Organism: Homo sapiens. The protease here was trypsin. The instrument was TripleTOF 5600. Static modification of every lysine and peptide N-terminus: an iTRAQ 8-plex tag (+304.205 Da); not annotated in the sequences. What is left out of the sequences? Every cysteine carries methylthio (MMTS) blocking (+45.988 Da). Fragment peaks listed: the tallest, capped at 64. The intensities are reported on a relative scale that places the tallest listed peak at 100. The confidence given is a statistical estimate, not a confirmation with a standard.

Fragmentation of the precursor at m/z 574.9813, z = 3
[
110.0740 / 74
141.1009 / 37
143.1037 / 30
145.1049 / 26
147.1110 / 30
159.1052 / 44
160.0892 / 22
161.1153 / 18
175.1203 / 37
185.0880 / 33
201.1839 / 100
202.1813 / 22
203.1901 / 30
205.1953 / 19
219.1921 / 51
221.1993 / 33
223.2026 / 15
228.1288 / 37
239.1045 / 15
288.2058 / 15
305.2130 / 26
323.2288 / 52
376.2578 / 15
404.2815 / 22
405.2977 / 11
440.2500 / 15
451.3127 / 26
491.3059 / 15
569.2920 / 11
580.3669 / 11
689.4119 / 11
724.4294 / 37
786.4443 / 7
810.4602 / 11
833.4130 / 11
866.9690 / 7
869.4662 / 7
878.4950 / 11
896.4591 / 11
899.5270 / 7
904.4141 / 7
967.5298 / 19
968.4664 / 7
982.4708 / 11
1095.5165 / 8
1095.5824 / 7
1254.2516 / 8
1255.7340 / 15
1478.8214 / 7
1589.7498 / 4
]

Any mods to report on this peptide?
Nope.

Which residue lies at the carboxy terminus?
R = arginine.

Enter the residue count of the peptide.
12 residues.

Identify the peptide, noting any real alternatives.
VSHQAGDHWLIR
Match probability: 99%

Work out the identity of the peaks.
[(110.0740, "H immonium"), (175.1203, "y1"), (724.4294, "y5"), (305.2130, "whole tag"), (404.2815, "b1"), (967.5298, "y8"), (288.2058, "y2"), (491.3059, "b2"), (810.4602, "b5-NH3"), (896.4591, "y7"), (982.4708, "b7-NH3"), (1095.5824, "y9")]